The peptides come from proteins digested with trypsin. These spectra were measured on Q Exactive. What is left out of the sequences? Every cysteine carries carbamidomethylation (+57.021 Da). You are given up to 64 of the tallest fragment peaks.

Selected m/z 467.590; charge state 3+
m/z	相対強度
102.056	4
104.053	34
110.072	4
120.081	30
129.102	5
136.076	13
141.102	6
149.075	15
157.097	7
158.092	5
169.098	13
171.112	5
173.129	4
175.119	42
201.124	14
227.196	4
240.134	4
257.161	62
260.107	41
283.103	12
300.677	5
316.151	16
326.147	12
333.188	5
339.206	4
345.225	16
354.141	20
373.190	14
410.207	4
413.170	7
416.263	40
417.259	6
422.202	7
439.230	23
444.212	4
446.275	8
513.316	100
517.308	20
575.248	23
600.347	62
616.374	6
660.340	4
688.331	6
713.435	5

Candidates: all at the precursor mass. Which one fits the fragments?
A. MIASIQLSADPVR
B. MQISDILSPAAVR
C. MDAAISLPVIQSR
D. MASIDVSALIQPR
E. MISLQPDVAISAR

The answer is B, MQISDILSPAAVR.

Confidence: 99%
Explained peaks:
104.053 imm. M
141.102 internal-PA-CO
158.092 y1-NH3
169.098 internal-PA
171.112 internal-AV
173.129 internal-IS-CO
175.119 y1
201.124 internal-IS
240.134 internal-PAA
257.161 y5++
260.107 b2
300.677 y6++
316.151 internal-ISD
339.206 internal-PAAV
345.225 y3
373.190 b3
416.263 y4
444.212 internal-QISD
513.316 y5
575.248 b5
600.347 y6
660.340 a6
688.331 b6
713.435 y7
Apparently also in the isolation window: QFPADEVVALASR (3+, m/z 468.25): y3 333.188, y4 446.275, y5 517.308, y6 616.374